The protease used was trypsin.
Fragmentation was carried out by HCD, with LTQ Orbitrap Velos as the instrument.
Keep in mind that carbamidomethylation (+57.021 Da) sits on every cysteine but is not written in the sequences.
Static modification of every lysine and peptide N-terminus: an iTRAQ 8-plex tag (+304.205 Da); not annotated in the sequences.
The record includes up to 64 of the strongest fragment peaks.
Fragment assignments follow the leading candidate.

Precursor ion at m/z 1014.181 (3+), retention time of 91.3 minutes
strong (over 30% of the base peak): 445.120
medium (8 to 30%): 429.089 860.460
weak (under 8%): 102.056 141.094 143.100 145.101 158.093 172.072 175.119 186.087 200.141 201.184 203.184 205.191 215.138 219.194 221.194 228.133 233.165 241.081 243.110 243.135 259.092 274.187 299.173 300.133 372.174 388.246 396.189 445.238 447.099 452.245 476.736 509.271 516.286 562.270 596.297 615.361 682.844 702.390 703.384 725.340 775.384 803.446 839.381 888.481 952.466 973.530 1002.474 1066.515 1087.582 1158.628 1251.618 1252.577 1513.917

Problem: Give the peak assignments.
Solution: 175.119 = y1 +R, 274.187 = y2 +V, 516.286 = y4 +QN, 615.361 = y5 +V, 702.390 = y6 +S, 803.446 = y7 +T, 860.460 = y8 +G, 973.530 = y9 +I, 1087.582 = y10 +N, 1158.628 = y11 +A, 452.245 = b1 +M[Oxidation], 509.271 = b2 +G, 596.297 = b3 +S, 725.340 = b4 +E, 839.381 = b5 +N, 952.466 = b6 +L, 1066.515 = b7 +N, 1251.618 = b9 +GQ, 158.093 = y1-NH3, 775.384 = b5-CH4SO, 888.481 = b6-CH4SO, 299.173 = internal GQL, 300.133 = internal NGQ, 372.174 = internal LEE, 102.056 = imm E, 703.384 = y6 isotope

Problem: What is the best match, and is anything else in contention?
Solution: M[Oxidation]GSENLNGQLEEFLANIGTSVQNVR
ID confidence: high, 99%
Other candidates: none close

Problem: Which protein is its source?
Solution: Adaptor protein, phosphotyrosine interacting with PH domain and leucine zipper 1 (Appl1, A0ABK0M7T7, Rattus norvegicus), residues 213 to 237.